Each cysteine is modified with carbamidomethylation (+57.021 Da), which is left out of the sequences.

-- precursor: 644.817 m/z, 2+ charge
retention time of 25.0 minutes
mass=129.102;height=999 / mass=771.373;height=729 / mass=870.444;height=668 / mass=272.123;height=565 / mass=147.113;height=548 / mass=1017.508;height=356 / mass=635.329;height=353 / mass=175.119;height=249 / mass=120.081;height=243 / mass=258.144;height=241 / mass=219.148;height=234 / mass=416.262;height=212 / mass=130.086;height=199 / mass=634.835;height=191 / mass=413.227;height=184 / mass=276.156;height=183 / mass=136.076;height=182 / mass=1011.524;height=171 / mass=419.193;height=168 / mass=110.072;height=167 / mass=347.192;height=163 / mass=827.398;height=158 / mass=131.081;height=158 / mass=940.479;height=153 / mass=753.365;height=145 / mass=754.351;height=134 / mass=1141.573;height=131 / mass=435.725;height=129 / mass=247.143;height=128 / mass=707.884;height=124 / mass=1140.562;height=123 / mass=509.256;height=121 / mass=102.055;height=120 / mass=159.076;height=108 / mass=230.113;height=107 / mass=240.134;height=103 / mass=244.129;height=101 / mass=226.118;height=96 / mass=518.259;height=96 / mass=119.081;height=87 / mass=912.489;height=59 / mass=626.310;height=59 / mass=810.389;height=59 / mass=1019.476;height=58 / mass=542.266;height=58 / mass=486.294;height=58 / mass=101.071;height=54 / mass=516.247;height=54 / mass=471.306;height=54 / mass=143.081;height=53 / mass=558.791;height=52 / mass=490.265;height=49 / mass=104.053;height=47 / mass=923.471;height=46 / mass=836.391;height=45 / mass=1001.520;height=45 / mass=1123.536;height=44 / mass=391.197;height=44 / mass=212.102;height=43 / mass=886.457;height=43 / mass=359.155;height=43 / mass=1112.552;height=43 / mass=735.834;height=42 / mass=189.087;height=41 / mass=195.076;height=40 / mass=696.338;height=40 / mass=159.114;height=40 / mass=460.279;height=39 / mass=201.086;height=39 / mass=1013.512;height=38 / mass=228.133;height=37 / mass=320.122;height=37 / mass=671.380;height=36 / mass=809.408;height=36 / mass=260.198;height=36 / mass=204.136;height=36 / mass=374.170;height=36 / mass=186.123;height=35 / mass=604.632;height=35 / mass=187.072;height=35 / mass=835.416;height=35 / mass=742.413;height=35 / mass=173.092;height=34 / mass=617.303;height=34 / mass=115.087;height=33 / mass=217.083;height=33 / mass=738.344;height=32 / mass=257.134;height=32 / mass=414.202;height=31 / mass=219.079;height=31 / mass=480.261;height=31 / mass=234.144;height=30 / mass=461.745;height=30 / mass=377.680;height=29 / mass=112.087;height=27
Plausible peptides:
- GDVFVQTEHTR, probability 0.99
Modified residues: none
Formula: C55H85N17O19
Monoisotopic mass: 1287.6208 Da
Explained intensity: 39%
From protein: Endoplasmic reticulum resident protein 29 (A0A7M7IQS2)
Location: 209-219
Assignments: 101.07 (immonium Q); 102.06 (immonium E); 110.07 (immonium H); 112.09 (immonium R-17); 120.08 (immonium F); 175.12 (y1); 244.13 (a3); 272.12 (b3); 359.16 (internal-QTE); 377.68 (y6-17^2+); 391.20 (a4); 413.23 (y3); 419.19 (b4); 435.73 (y7^2+); 490.27 (a5); 509.26 (y8^2+); 518.26 (b5); 542.27 (y4); 558.79 (y9^2+); 753.37 (y6-18); 754.35 (y6-17); 771.37 (y6); 870.44 (y7); 1017.51 (y8)
Likely co-fragmented peptide: QNERDALLAEK (2+), giving 147.11 (y1); 276.16 (y2); 347.19 (y3); 460.28 (y4); 827.40 (b7); 940.48 (b8); 1011.52 (b9); 1140.56 (b10)

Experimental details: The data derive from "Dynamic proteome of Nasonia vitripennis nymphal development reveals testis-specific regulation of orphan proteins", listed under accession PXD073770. Source species: Nasonia vitripennis. Peptides were produced with trypsin as the protease. The instrument used was Q Exactive HF.